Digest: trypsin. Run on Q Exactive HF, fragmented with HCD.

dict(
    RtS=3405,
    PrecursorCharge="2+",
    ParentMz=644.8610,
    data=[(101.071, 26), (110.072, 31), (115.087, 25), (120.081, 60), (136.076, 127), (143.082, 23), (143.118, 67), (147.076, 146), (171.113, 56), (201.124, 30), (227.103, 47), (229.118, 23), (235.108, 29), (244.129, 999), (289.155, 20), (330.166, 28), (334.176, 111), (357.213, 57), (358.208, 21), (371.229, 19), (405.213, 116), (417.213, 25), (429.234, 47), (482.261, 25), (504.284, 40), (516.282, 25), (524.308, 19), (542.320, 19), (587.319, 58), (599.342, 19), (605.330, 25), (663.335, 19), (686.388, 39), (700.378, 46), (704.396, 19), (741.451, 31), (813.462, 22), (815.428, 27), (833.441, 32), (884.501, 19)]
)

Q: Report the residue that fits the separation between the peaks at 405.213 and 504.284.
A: Gap of 99.071 observed, consistent with residue mass 99.068 for valine (V).

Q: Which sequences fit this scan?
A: {"AVYAVTVEVLPQ": "99%"}

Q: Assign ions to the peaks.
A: 101.071 is imm(Q), 136.076 is imm(Y), 143.118 is a2, 147.076 is y1, 171.113 is b2, 201.124 is int VT, 227.103 is y2-NH3, 229.118 is int VE, 235.108 is int YA, 244.129 is y2, 330.166 is int TVE, 334.176 is b3, 357.213 is y3, 371.229 is int AVTV, 405.213 is b4, 429.234 is int VTVE, 504.284 is b5, 587.319 is b6-H2O, 605.330 is b6, 686.388 is b7-H2O, 704.396 is b7, 815.428 is b8-H2O, 833.441 is b8, 884.501 is y8

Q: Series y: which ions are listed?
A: y1, y2, y3 and y8.

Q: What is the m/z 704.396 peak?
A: m/z 704.396, ion b7, the first 7 residues (AVYAVTV), charge 1+.